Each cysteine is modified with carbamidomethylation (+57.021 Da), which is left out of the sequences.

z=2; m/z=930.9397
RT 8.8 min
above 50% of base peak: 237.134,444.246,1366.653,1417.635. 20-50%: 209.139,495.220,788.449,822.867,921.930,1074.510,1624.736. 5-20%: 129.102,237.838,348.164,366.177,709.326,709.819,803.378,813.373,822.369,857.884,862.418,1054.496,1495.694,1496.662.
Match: HVEEPSKEESHQPEAK
Match probability: 99%
Molecular formula: C78H121N23O30 | Theoretical neutral mass: 1859.8650 Da | Mass error: -0.1 ppm | Matched intensity: 85% | Protein match: PPM-type phosphatase domain-containing protein (A0A7M7G8C3)
Peaks accounted for:
| m/z | ion |
|---|---|
| 129.102 | y1-H2O |
| 209.139 | a2 |
| 237.134 | b2 |
| 348.164 | b3-H2O |
| 366.177 | b3 |
| 444.246 | y4 |
| 495.220 | b4 |
| 709.326 | b12^2 |
| 813.373 | b14-H2O^2 |
| 822.369 | b14^2 |
| 857.884 | b15^2 |
| 862.418 | y15^2 |
| 921.930 | p-H2O^2 |
| 1054.496 | y9 |
| 1366.653 | y12 |
| 1417.635 | b12 |
| 1495.694 | y13 |
| 1496.662 | b13-H2O |
| 1624.736 | y14 |

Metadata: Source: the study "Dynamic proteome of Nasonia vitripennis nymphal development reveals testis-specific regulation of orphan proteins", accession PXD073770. Derived from Nasonia vitripennis. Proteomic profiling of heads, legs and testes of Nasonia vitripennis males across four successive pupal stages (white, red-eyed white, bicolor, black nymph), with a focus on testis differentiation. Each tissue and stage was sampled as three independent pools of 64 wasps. enzyme=trypsin. Data were collected on Q Exactive HF.